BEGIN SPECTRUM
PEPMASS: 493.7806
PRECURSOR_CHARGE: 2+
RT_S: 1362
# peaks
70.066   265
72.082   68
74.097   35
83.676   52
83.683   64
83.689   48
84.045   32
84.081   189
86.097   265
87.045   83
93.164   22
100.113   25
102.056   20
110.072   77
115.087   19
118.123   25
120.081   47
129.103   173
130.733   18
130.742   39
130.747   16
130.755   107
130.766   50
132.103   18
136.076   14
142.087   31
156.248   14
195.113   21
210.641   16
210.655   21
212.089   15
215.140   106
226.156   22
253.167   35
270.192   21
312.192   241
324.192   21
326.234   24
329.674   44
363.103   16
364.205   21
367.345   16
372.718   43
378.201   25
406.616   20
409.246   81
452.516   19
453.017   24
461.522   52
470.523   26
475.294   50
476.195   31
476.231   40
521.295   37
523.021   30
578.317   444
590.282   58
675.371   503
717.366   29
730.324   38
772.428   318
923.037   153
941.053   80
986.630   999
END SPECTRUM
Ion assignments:
- y2 +PV, 215.14
- y3 +P, 312.19
- y4 +P, 409.25
- y7 +HNG, 717.37
- b2 +LR, 270.19
- b4 +HN, 521.30
- b5 +G, 578.32
- b6 +P, 675.37
- b7 +P, 772.43
- b2-NH3, 253.17
- b6-NH3++, 329.67
- b7-NH3++, 378.20
- int(PP), 195.11
- P immonium, 70.07
- V immonium, 72.08
- L/I immonium, 86.10
- H immonium, 110.07
Match: LRHNGPPPV
Certainty: 99%
Elemental formula: C44H71N15O11
Calculated monoisotopic mass: 985.5457 Da
Cleavages seen: 5 of 8
Source protein: Inositol 1,4,5-triphosphate receptor associated 2 (IRAG2, Q12912)
Neutral mass: 985.547 Da
Residues whose order the peaks leave open: L1-R2, H3-N4, P8-V9

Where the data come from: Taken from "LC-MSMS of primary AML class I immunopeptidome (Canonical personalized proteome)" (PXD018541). Origin (species): Homo sapiens. Recorded for this sample: material: leukemic blasts; clinical group: acute myeloid leukemia; extract: MHC class I peptides. The workflow contained no protease digestion step. The instrument used was Q Exactive HF.